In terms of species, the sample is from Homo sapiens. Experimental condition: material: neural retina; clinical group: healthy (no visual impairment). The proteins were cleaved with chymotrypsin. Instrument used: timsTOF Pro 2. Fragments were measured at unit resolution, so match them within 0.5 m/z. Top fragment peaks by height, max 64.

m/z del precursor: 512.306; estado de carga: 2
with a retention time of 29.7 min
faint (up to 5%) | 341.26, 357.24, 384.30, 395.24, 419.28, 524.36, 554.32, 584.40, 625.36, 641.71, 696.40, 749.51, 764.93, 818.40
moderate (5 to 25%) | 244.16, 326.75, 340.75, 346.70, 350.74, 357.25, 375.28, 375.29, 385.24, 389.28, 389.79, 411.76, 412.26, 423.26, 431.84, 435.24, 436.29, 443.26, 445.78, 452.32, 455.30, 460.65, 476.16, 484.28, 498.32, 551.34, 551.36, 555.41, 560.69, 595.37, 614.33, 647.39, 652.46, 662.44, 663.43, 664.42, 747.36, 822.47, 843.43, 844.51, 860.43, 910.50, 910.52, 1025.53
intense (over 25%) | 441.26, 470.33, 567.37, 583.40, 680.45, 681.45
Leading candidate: IDKLLPPID (99%)
Modifications: none
Molecular formula: C48H82N10O14
Theoretical neutral mass: 1022.6012 Da
Explained intensity: 49%
Bonds covered: 5 of 8
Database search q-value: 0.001
Taxon: Homo sapiens
Order not shown by the fragments: D2-K3, P7-D9
Peak labels:
ion	m/z
y4	441.26
y5 +L	554.32
y8 +DKL	910.52
b3 +IDK	357.25
b4 +L	470.33
b5 +L	583.40
b6 +P	680.45
b6++	340.75
y4-H2O	423.26
b4-H2O	452.32
b6-H2O	662.44
a5	555.41
a6	652.46
a7	749.51
b7++ or y7-H2O++	389.28
b5 13C	584.40